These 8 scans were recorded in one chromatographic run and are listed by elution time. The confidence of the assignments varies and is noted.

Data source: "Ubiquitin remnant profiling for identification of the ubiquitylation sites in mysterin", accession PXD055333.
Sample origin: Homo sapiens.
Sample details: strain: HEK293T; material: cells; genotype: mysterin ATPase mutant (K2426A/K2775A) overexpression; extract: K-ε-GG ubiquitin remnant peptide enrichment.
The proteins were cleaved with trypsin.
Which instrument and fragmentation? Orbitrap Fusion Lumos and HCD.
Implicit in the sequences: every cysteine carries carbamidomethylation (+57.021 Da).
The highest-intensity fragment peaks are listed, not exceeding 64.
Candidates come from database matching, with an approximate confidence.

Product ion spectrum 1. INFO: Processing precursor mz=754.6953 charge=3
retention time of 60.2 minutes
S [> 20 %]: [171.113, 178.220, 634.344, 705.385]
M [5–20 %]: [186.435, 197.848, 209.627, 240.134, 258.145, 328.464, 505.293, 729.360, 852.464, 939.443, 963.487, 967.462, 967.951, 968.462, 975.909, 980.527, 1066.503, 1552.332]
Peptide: LGSAGGTDFSM[+15.9949]K[+114.0429]QFAEGSTLK
Chance of being right: 0.90
Could also be: nothing close
Organism: Homo sapiens
Annotation: 705.385 y7, 634.344 y6, 171.113 b2, 505.293 y5, 1066.503 y20-NH3 2+, 967.462 y17 2+, 963.487 y9-NH3, 240.134 b3-H2O, 258.145 b3

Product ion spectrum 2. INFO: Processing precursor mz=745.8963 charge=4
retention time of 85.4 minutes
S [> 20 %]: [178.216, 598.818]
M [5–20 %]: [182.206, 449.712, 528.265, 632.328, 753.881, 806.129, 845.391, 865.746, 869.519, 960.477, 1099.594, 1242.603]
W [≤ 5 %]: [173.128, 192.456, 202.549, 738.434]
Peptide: KINELTGIK[+114.0429]ESDTGLAPPALWDLAADK
Chance of being right: 0.40
Could also be: K[+114.0429]INELTGIKESDTGLAPPALWDLAADK 0.20
Localization is not certain.
Annotation, assuming the first: 598.818 y11 2+, 869.519 b8, 632.328 y6, 1099.594 y10

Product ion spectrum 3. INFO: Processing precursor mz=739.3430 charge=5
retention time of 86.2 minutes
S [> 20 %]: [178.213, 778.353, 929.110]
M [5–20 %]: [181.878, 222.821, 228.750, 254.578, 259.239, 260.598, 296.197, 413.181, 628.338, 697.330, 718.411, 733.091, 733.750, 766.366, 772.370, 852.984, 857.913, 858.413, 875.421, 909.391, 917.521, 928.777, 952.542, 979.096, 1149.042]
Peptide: EHPWEVMPDLYFYRDPEEIEK[+114.0429]EEQAAAEK
Chance of being right: 0.55
Could also be: EHPWEVMPDLYFYRDPEEIEKEEQAAAEK[+114.0429] 0.05
Localization is not certain.
Annotation, assuming the first: 778.353 b6, 929.110 y22 3+ iso1, 858.413 y14 2+ iso1, 857.913 y14 2+, 909.391 b7, 928.777 y22 3+, 875.421 y8

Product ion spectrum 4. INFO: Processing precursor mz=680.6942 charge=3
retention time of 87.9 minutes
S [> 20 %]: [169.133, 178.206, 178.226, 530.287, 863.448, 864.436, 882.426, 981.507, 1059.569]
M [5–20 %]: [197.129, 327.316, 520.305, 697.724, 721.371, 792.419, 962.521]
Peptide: LK[+114.0429]YFDTVPVAAAMCVLK
Chance of being right: 0.90
Could also be: nothing close
Organism: Homo sapiens
Annotation: 863.448 y8, 1059.569 y10, 169.133 internal VP-CO, 981.507 b7, 864.436 b6-H2O, 882.426 b6, 530.287 y10 2+, 721.371 y6, 962.521 y9, 792.419 y7, 197.129 internal VP

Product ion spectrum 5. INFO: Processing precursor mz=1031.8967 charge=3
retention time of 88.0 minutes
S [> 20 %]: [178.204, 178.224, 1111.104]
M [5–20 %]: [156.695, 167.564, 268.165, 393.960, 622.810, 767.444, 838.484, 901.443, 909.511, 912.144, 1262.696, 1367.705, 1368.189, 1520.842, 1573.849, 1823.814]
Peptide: VK[+114.0429]AFLADPSAFVAAAPVAAATTAAPAAAAAPAK
Chance of being right: 0.60
Could also be: nothing close
Annotation: 1367.705 y31-H2O 2+, 1520.842 y18, 767.444 y9, 838.484 y10, 1573.849 b15, 909.511 y11, 268.165 internal APV, 622.810 b11-NH3 2+

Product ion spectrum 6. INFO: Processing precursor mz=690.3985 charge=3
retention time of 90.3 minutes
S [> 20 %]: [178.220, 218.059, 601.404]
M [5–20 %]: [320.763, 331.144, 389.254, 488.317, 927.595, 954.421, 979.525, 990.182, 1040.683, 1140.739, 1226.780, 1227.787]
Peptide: GCIVDANLSVLNLVIVK[+114.0429]K
Chance of being right: 0.90
Could also be: nothing close
Organism: Homo sapiens
Annotation: 218.059 b2, 601.404 y4, 488.317 y3, 1040.683 y8, 389.254 y2, 1227.787 y10 iso1, 927.595 y7, 1226.780 y10, 331.144 b3

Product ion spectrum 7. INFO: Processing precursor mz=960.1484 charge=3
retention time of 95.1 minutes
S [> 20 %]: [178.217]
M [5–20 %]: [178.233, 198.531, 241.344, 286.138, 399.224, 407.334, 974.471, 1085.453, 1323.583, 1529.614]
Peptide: DAVLLLFANK[+114.0429]QDLPNAM[+15.9949]AISEMTDK
Chance of being right: 0.30
Could also be: DAVLLLFANK[+114.0429]QDLPNAMAISEM[+15.9949]TDK 0.25
Localization is not certain.
Annotation, assuming the first: 1323.583 y12, 399.224 b4, 286.138 b3

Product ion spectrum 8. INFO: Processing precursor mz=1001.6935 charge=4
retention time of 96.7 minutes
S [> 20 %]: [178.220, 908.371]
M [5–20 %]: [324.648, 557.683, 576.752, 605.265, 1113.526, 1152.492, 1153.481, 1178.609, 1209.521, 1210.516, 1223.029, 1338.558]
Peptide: GIGMGNIGPAGMGM[+15.9949]EGIGFGINK[+114.0429]MGGMEGPFGGGMENMGR
Chance of being right: 0.15
Could also be: GIGMGNIGPAGMGMEGIGFGINK[+114.0429]M[+15.9949]GGMEGPFGGGMENMGR 0.15; GIGM[+15.9949]GNIGPAGMGMEGIGFGINK[+114.0429]MGGMEGPFGGGMENMGR 0.10; GIGMGNIGPAGM[+15.9949]GMEGIGFGINK[+114.0429]MGGMEGPFGGGMENMGR 0.10
Localization is not certain.
Annotation, assuming the first: 908.371 y9, 1223.029 y23 2+, 1152.492 y11, 1210.516 y12 iso1, 1209.521 y12, 605.265 y12 2+, 1113.526 b13, 1338.558 y13, 576.752 y11 2+